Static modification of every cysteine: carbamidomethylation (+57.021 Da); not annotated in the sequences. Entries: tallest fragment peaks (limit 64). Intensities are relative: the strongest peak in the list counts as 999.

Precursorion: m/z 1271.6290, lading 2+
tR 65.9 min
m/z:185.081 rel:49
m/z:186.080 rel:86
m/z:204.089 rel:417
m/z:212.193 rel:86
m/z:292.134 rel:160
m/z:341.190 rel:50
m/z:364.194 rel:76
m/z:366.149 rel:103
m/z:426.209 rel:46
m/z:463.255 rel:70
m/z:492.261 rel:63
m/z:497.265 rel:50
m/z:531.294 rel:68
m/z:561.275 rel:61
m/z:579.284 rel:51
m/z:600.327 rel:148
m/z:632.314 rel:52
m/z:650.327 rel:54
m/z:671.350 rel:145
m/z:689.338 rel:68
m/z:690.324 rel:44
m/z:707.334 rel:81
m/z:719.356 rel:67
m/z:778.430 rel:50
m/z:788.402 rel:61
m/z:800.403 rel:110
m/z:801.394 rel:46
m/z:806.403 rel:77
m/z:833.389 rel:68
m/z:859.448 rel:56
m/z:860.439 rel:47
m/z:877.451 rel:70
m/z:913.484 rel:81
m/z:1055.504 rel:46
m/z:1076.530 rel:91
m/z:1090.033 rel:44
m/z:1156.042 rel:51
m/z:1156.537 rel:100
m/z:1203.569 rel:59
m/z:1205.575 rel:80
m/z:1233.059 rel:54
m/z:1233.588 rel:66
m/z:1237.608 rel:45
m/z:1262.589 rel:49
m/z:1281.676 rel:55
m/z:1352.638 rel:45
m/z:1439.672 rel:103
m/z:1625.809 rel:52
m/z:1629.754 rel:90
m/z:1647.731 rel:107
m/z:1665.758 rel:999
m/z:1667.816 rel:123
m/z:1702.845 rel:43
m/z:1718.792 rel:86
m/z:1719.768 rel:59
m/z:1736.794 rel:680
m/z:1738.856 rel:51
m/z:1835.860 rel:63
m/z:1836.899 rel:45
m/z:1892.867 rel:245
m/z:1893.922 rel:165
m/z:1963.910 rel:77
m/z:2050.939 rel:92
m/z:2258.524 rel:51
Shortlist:
1. SLYQSAGVAPESFEYIEAHGTGTK 0.99
Formula: C113H168N28O39 | Monoisotopic mass: 2541.2023 Da | Mass error: +16.2 ppm | Share of listed intensity explained: 60% | Bond coverage: 15 of 23 | Source protein: Fatty acid synthase (FASN, P49327) | Position in protein: 275-298 | Species: Homo sapiens | Observed mass: 2541.243 Da
Fragment ions:
m/z:185.081 rel:49 assignment:none
m/z:186.080 rel:86 assignment:none
m/z:204.089 rel:417 assignment:none
m/z:212.193 rel:86 assignment:none
m/z:292.134 rel:160 assignment:none
m/z:341.190 rel:50 assignment:none
m/z:364.194 rel:76 assignment:b3
m/z:366.149 rel:103 assignment:none
m/z:426.209 rel:46 assignment:none
m/z:463.255 rel:70 assignment:y5
m/z:492.261 rel:63 assignment:none
m/z:497.265 rel:50 assignment:none
m/z:531.294 rel:68 assignment:none
m/z:561.275 rel:61 assignment:b5-H2O
m/z:579.284 rel:51 assignment:b5
m/z:600.327 rel:148 assignment:none
m/z:632.314 rel:52 assignment:b6-H2O
m/z:650.327 rel:54 assignment:b6
m/z:671.350 rel:145 assignment:y7
m/z:689.338 rel:68 assignment:b7-H2O
m/z:690.324 rel:44 assignment:none
m/z:707.334 rel:81 assignment:b7
m/z:719.356 rel:67 assignment:none
m/z:778.430 rel:50 assignment:none
m/z:788.402 rel:61 assignment:b8-H2O
m/z:800.403 rel:110 assignment:y8
m/z:801.394 rel:46 assignment:none
m/z:806.403 rel:77 assignment:b8
m/z:833.389 rel:68 assignment:y15^2
m/z:859.448 rel:56 assignment:b9-H2O
m/z:860.439 rel:47 assignment:none
m/z:877.451 rel:70 assignment:b9
m/z:913.484 rel:81 assignment:y9
m/z:1055.504 rel:46 assignment:none
m/z:1076.530 rel:91 assignment:y10
m/z:1090.033 rel:44 assignment:y21^2
m/z:1156.042 rel:51 assignment:none
m/z:1156.537 rel:100 assignment:none
m/z:1203.569 rel:59 assignment:none
m/z:1205.575 rel:80 assignment:y11
m/z:1233.059 rel:54 assignment:none
m/z:1233.588 rel:66 assignment:none
m/z:1237.608 rel:45 assignment:none
m/z:1262.589 rel:49 assignment:precursor-H2O^2
m/z:1281.676 rel:55 assignment:none
m/z:1352.638 rel:45 assignment:y12
m/z:1439.672 rel:103 assignment:y13
m/z:1625.809 rel:52 assignment:none
m/z:1629.754 rel:90 assignment:b15
m/z:1647.731 rel:107 assignment:none
m/z:1665.758 rel:999 assignment:y15
m/z:1667.816 rel:123 assignment:none
m/z:1702.845 rel:43 assignment:none
m/z:1718.792 rel:86 assignment:y16-H2O
m/z:1719.768 rel:59 assignment:y16-NH3
m/z:1736.794 rel:680 assignment:y16
m/z:1738.856 rel:51 assignment:none
m/z:1835.860 rel:63 assignment:y17
m/z:1836.899 rel:45 assignment:none
m/z:1892.867 rel:245 assignment:y18
m/z:1893.922 rel:165 assignment:none
m/z:1963.910 rel:77 assignment:y19
m/z:2050.939 rel:92 assignment:y20
m/z:2258.524 rel:51 assignment:none

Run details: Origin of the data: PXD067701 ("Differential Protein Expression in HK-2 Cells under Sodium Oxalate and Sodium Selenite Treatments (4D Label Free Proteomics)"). Organism of origin: Homo sapiens. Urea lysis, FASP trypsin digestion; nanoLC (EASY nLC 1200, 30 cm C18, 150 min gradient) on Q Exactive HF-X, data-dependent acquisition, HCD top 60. The protease used was trypsin. Fragmentation method: HCD.